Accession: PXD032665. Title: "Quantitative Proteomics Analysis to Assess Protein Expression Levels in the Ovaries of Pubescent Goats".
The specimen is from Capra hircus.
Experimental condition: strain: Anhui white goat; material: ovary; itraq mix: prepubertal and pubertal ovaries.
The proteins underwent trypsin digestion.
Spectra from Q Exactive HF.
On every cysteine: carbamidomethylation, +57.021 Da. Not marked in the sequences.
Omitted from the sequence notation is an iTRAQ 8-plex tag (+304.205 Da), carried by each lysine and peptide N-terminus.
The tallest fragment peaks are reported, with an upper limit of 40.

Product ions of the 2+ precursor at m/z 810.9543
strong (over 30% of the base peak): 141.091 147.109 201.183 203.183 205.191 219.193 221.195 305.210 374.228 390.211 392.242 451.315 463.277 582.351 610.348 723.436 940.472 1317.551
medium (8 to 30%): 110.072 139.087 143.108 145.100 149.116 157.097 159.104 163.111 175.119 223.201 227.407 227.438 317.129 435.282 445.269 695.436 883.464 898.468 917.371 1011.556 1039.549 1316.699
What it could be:
1. SAFLCGVMK (confident, 99%)
Elemental formula: C58[13C]14H121N17[15N]2O18S2
Monoisotopic mass: 1619.8989 Da
Precursor error: -3.0 ppm
Explained intensity: 41%
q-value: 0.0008
Observed mass: 1619.894 Da
Fragment annotation: y_1 (451.315), y_2 (582.351), y_5 (898.468), y_6 (1011.556), b_1 (392.242), b_2 (463.277), b_3 (610.348), b_4 (723.436), b_5 (883.464), b_6 (940.472), b_7 (1039.549), b_2-H2O (445.269), a_2 (435.282), a_4 (695.436), tag ion (305.210)